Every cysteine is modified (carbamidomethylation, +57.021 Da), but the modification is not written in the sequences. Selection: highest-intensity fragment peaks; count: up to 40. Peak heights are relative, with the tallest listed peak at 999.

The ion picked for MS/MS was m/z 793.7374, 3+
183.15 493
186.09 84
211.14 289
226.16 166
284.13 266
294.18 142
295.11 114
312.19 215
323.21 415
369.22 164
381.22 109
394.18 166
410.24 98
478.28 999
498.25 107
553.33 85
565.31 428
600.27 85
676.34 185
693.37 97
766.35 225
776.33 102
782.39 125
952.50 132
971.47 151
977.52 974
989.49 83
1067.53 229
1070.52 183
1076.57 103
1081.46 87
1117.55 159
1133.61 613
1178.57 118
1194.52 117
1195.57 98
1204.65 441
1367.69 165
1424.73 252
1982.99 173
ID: ADPLTGIASEGYAGVGQVQSPPKH, confident
Theoretical neutral mass: 2378.1866 Da
Error: +1.6 ppm
Intensity explained: 75%
Backbone bonds with an ion: 13 of 23
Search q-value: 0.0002
Observed mass: 2378.190 Da
Residues whose order the peaks leave open: A1-P3, G6-E10, G16-V18, P22-H24
Peak annotations:
183.15 493 internal-PL-CO
186.09 84 internal-GQ
211.14 289 internal-PL
226.16 166 internal-PK
284.13 266 b3
294.18 142 internal-PLT-H2O
295.11 114 ?
312.19 215 internal-PLT
323.21 415 internal-PPK
369.22 164 ?
381.22 109 y3
394.18 166 ?
410.24 98 internal-SPPK
478.28 999 y4
498.25 107 b5
553.33 85 internal-PLTGIA
565.31 428 y5
600.27 85 ?
676.34 185 y6-NH3
693.37 97 y6
766.35 225 ?
776.33 102 ?
782.39 125 ?
952.50 132 ?
971.47 151 ?
977.52 974 y9
989.49 83 ?
1067.53 229 ?
1070.52 183 ?
1076.57 103 y10
1081.46 87 ?
1117.55 159 ?
1133.61 613 y11
1178.57 118 ?
1194.52 117 ?
1195.57 98 ?
1204.65 441 y12
1367.69 165 y13
1424.73 252 y14
1982.99 173 y20

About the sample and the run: Sample origin: Verticillium dahliae JR2. Peptides were generated by digestion with trypsin. MS instrument: Q Exactive HF. Where isotope peaks gave a fragment's charge, it was converted to its singly charged m/z.